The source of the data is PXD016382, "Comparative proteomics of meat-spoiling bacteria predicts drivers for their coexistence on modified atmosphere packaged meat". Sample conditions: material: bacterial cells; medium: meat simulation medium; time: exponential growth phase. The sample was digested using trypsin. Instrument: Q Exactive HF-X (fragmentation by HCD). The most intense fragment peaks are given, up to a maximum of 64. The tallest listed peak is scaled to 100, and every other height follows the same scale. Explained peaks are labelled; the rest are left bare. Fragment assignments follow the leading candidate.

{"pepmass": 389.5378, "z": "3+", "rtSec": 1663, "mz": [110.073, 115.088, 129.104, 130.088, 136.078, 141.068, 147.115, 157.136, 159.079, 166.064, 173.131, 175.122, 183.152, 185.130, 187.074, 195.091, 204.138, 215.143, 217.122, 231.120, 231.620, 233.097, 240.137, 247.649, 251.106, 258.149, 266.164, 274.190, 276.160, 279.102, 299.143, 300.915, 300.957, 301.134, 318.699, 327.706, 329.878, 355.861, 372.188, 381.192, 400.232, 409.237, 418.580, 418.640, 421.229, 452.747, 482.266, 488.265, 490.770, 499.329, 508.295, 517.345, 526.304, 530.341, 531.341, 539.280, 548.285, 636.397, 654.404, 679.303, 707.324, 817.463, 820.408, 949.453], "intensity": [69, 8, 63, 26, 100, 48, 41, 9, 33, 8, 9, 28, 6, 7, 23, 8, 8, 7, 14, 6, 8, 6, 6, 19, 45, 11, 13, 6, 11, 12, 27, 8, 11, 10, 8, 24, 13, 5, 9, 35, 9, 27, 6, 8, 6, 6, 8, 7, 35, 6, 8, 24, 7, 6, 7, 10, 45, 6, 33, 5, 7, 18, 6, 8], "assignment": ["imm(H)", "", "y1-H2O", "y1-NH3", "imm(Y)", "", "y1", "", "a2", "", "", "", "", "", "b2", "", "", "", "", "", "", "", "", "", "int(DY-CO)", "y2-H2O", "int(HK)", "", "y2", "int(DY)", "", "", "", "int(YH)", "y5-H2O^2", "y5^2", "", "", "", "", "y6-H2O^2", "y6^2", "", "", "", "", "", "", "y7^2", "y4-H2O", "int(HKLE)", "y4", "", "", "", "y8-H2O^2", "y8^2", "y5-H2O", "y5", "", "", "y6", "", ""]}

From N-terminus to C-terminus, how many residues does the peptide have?
Residues: 9.

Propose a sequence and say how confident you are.
ADYYHKLEK
Reliability: very strong, 99%
Alternatives: n/a

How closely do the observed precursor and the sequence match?
Theoretical m/z = 389.5329, thus error = +12.7 ppm.

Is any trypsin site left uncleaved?
Missed after K6; count 1.